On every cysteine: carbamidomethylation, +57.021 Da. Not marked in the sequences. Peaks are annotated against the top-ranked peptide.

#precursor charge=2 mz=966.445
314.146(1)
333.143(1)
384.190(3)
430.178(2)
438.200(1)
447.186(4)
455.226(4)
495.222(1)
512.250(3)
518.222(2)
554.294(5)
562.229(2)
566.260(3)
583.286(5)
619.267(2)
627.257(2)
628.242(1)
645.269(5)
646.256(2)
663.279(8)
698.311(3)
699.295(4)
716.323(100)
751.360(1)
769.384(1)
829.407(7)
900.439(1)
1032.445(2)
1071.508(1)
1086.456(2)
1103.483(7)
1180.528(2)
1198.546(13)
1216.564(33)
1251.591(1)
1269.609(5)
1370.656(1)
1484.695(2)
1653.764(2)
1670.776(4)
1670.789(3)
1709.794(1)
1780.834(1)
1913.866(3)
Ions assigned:
| m/z | ion |
|---|---|
| 333.143 | y4 |
| 447.186 | y5 +N |
| 518.222 | y6 +A |
| 619.267 | y7 +T |
| 716.323 | y8 +P |
| 829.407 | y9 +I |
| 900.439 | y10 +A |
| 1071.508 | y12 +GN |
| 1269.609 | y14 +PT |
| 1370.656 | y15 +T |
| 1484.695 | y16 +N |
| 1670.789 | y18 +SV |
| 562.229 | b5 |
| 663.279 | b6 +T |
| 1032.445 | b10 |
| 1103.483 | b11 +A |
| 1216.564 | b12 +I |
| 1670.776 | b17 |
| 698.311 | y8-H2O |
| 699.295 | y8-NH3 |
| 1251.591 | y14-H2O |
| 430.178 | b4-H2O |
| 645.269 | b6-H2O |
| 646.256 | b6-NH3 |
| 1086.456 | b11-NH3 |
| 1198.546 | b12-H2O |
| 1653.764 | b17-NH3 |
| 1709.794 | b18-H2O |
| 1780.834 | b19-H2O |
| 314.146 | internal ANAG |
| 384.190 | internal PTAN |
| 455.226 | internal PTANA |
| 512.250 | internal PTANAG |
| 554.294 | internal PTGNAI |
Best match: TCSVNTPTGNAIPTANAGAD
P(correct): 0.99
Other contenders: none
Elemental formula: C77H126N24O32S; Calculated monoisotopic mass: 1930.8691 Da; Share of listed intensity explained: 92%; Bond coverage: 13 of 19; Neutral mass: 1930.875 Da; Specificity: one end was not made by the enzyme; Order taken from the database: T1-C2, S3-V4, P7-T8, G9-N10, G18-D20

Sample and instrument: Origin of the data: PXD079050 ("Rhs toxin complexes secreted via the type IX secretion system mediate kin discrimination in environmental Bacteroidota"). Taxon: Chryseobacterium nematophagum. Sample details: material: culture supernatant (secreted proteins); genotype: wild type; time: overnight culture; extract: TCA precipitation. Digestion of the proteins employed trypsin. Instrument | timsTOF HT.